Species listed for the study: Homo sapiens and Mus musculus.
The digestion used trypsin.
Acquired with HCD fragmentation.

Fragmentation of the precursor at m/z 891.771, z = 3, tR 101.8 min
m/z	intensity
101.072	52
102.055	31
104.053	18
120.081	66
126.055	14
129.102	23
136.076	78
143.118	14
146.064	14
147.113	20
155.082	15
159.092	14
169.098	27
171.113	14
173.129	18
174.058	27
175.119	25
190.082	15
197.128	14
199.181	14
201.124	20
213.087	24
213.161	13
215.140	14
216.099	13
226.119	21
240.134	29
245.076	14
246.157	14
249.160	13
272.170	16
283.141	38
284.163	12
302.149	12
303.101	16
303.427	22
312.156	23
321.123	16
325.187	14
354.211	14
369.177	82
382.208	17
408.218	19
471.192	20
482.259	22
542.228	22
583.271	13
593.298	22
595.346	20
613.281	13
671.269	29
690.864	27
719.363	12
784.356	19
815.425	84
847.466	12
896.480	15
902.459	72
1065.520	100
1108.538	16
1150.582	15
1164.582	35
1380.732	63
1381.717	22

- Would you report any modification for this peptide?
  Yes, acetylation on the N-terminus.

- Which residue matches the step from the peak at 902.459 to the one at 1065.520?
  Measured gap 163.061 versus residue mass 163.063: a match to tyrosine (Y).

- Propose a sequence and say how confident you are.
  1) [Acetyl]-MEPAAEILVDSPDVVYSPETIEAR, 0.99

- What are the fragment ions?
  102.055: imm E | 104.053: imm M | 136.076: imm Y | 146.064: a1 | 174.058: b1 | 175.119: y1 | 240.134: int. PAA | 246.157: y2 | 303.101: b2 | 312.156: int. PDV | 369.177: int. EPAA | 408.218: y7^2 | 471.192: b4 | 482.259: int. PAAEI | 542.228: b5 | 595.346: int. PAAEIL | 671.269: b6 | 784.356: b7 | 815.425: y7 | 902.459: y8 | 1065.520: y9 | 1164.582: y10

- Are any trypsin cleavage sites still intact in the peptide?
  No.

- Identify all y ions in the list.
  y1, y2, y7, y8, y9 and y10.

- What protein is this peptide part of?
  Inositol-3-phosphate synthase 1 (Isyna1, Q9JHU9, Mus musculus), residues 1 to 24.